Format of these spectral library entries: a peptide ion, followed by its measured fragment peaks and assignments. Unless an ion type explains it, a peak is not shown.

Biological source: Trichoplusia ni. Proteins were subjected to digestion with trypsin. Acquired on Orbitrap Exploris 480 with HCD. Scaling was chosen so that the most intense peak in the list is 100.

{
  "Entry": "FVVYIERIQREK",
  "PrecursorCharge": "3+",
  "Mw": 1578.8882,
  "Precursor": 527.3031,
  "mzs": [120.081,129.102,130.086,136.076,147.113,219.149,235.144,247.144,258.145,263.140,346.214,415.253,479.777,536.318,609.337,617.849,652.871,658.377,658.871,667.383,673.400,716.918,941.514,1054.603],
  "intensities": [60,3,1,5,2,46,4,16,1,2,1,3,3,8,4,35,4,3,13,100,2,16,2,2],
  "label": ["imm. F","y1-H2O+","y1-NH3+","imm. Y","y1+","a2+","internal VY-CO","b2+","y2-H2O+","internal VY","b3+","y6++","y7++","y8++","y9-NH3++","y9++","b10++","y10-H2O++","y10-NH3++","y10++","y5+","y11++","y7-NH3+","y8-NH3+"]
}
Conf.: very high

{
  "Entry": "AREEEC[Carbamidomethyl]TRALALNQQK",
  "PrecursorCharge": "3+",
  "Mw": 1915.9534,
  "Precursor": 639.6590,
  "mzs": [129.102,130.086,147.113,211.119,228.134,243.108,257.161,258.145,275.171,516.731,543.738,608.792,633.983,644.308,700.851,757.872,821.902,822.404,845.413,885.931,886.428],
  "intensities": [39,19,30,9,6,11,11,19,9,16,8,20,79,100,72,96,61,74,7,30,46],
  "label": ["y1-H2O+","y1-NH3+","y1+","b2-NH3+","internal LN","internal NQ","y2-H2O+","y2-NH3+","y2+","b8++","b9-NH3++","b10++","p-NH3+++","b11++","b12++","b13++","b14++","b14++ iso1","y14++","b15++","b15++ iso1"]
}
Conf.: very high

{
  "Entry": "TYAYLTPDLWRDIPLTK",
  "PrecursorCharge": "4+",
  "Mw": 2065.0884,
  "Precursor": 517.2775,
  "mzs": [129.102,130.086,136.076,147.113,185.092,207.113,211.144,213.087,215.139,230.150,235.108,237.123,248.160,265.118,318.145,336.155,378.204,449.238,451.921,458.295,471.223,499.219,571.341,628.855,677.380,783.378],
  "intensities": [25,24,53,38,12,23,13,10,10,12,18,54,51,49,9,68,10,19,31,29,13,35,21,20,100,25],
  "label": ["y1-H2O+","y1-NH3+","imm. Y","y1+","internal PD-CO","internal YA-CO","internal IP","internal PD","internal LT","y2-H2O+","internal YA","a2+","y2+","b2+","b3-H2O+","b3+","internal YLT","internal AYLT","y11+++","y4+","a4+","b4+","y9++","y10++","y11++","internal PDLWRD"]
}
Conf.: very high

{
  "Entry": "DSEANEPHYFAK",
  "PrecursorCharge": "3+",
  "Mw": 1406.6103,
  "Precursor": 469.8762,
  "mzs": [129.102,130.086,136.076,147.113,175.071,185.056,186.087,189.087,199.072,203.066,216.098,217.082,218.150,235.119,244.092,314.099,333.174,365.218,381.699,437.216,503.246,519.233,528.280,538.763,616.289,665.343,762.393],
  "intensities": [100,27,31,42,89,20,34,17,19,27,11,14,18,14,13,15,12,17,32,21,11,12,34,14,17,21,98],
  "label": ["y1-H2O+","y1-NH3+","imm. Y","y1+","a2+","b2-H2O+","internal AN","internal SE-CO","internal SE-H2O","b2+","internal NE-CO","internal SE","y2+","internal PH","internal NE","b3-H2O+","y5++","y3+","y6++","y7-H2O++","y8++","internal HYFA","y4+","y9++","internal PHYFA","y5+","y6+"]
}
Conf.: very high